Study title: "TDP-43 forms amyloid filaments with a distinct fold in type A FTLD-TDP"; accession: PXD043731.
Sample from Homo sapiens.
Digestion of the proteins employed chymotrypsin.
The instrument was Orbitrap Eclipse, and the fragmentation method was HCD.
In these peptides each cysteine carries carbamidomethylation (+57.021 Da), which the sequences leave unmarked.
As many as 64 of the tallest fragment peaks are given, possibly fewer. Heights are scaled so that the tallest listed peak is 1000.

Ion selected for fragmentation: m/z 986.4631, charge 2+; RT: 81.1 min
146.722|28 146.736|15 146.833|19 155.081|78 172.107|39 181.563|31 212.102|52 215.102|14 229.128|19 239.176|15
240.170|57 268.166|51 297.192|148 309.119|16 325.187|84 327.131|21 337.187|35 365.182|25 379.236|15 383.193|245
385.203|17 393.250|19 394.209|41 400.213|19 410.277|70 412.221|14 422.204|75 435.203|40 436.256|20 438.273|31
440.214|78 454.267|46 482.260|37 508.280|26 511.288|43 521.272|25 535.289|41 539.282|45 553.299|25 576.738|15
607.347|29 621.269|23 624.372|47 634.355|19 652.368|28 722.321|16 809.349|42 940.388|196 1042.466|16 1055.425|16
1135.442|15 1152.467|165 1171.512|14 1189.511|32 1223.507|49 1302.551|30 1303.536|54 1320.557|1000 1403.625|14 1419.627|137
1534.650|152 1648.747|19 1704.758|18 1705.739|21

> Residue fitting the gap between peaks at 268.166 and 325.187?
A gap of 57.021 fits glycine (G), residue mass 57.021.

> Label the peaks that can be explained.
155.08 int(GP); 212.10 int(GPG); 215.10 int(DV); 240.17 a3; 268.17 b3; 297.19 a4; 325.19 b4; 383.19 int(PGID); 410.28 a5; 435.20 y3; 438.27 b5; 482.26 int(PGIDV); 535.29 b6-H2O; 553.30 b6; 576.74 y10(2+); 621.27 y5; 624.37 a7; 634.36 b7-H2O; 652.37 b7; 722.32 y6; 809.35 y7; 940.39 y8; 1055.43 y9; 1135.44 y10-NH3; 1152.47 y10; 1223.51 y11; 1302.55 y12-H2O; 1303.54 y12-NH3; 1320.56 y12; 1419.63 y13; 1534.65 y14; 1704.76 y16

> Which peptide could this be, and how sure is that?
IGPGIDVPAPDMSTGEREM
Conf.: firm, 99%
Not ruled out: -

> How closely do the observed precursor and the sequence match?
Calculated m/z 986.4612 implies an error of +2.0 ppm.

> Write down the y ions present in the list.
y3, y5, y6, y7, y8, y9, y10, y11, y12, y13, y14 and y16.

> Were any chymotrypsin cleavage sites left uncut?
No, none.

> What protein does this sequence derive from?
Glutamate dehydrogenase 1, mitochondrial (GLUD1, P00367), residues 215 to 233.